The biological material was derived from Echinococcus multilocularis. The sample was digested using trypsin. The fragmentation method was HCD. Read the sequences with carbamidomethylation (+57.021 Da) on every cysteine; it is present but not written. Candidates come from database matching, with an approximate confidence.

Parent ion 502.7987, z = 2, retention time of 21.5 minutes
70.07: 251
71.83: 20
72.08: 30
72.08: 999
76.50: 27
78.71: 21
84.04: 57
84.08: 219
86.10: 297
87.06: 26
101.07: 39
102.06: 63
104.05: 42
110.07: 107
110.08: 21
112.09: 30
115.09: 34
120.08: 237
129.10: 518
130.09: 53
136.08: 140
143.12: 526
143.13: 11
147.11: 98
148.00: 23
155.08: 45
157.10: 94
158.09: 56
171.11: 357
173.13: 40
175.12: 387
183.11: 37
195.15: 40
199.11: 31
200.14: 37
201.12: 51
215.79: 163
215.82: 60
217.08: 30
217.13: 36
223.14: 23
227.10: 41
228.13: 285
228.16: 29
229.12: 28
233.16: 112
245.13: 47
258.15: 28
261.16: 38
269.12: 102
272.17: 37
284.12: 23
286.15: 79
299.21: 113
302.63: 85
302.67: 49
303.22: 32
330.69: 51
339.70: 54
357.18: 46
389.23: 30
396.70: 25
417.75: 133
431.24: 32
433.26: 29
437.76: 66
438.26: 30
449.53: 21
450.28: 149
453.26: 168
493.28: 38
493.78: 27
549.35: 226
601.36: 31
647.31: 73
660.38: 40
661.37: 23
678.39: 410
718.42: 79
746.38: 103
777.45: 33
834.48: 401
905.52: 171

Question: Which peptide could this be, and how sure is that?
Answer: VAGVEVFKR
Certainty: 99%

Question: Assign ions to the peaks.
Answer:
| m/z | ion |
|---|---|
| 175.12 | y1 |
| 303.22 | y2 |
| 450.28 | y3 |
| 549.35 | y4 |
| 678.39 | y5 |
| 339.70 | y5^2 |
| 777.45 | y6 |
| 389.23 | y6^2 |
| 834.48 | y7 |
| 417.75 | y7^2 |
| 905.52 | y8 |
| 453.26 | y8^2 |
| 171.11 | b2 |
| 228.13 | b3 |
| 158.09 | y1-NH3 |
| 433.26 | y3-NH3 |
| 660.38 | y5-H2O |
| 661.37 | y5-NH3 |
| 330.69 | y5-H2O^2 |
| 143.12 | a2 |
| 200.14 | a3 |
| 129.10 | GV-CO internal |
| 157.10 | GV internal |
| 201.12 | VE-CO internal |
| 229.12 | VE internal |
| 357.18 | AGVE internal |
| 72.08 | V immonium |
| 84.04 | E-H2O immonium |
| 84.08 | K-NH3 immonium |
| 102.06 | E immonium |
| 112.09 | R-NH3 immonium |
| 120.08 | F immonium |